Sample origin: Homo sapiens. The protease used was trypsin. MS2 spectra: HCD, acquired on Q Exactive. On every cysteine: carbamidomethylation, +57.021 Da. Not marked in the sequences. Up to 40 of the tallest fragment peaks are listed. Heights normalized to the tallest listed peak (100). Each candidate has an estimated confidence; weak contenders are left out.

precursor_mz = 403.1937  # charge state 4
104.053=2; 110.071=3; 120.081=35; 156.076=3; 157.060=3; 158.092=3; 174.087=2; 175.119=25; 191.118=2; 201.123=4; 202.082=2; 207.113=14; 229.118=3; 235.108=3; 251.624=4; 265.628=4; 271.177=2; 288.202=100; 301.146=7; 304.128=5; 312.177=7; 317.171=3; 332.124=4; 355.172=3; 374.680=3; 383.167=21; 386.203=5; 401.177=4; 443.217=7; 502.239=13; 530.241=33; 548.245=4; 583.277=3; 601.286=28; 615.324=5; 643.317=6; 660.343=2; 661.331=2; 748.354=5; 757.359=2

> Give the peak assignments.
175.12 is y1; 312.18 is y2; 443.22 is y3; 265.63 is y4++; 601.29 is y5; 301.15 is y5++; 748.35 is y6; 374.68 is y6++; 401.18 is b3; 548.25 is b4; 661.33 is b5; 158.09 is y1-NH3; 583.28 is y5-H2O; 383.17 is b3-H2O; 643.32 is b5-H2O; 757.36 is b6-H2O; 174.09 is int. NS-CO; 202.08 is int. NS; 207.11 is int. SF-CO; 235.11 is int. SF; 104.05 is imm M; 110.07 is imm H; 120.08 is imm F

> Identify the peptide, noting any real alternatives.
EDRFLNSFASMHR
Certainty: 0.99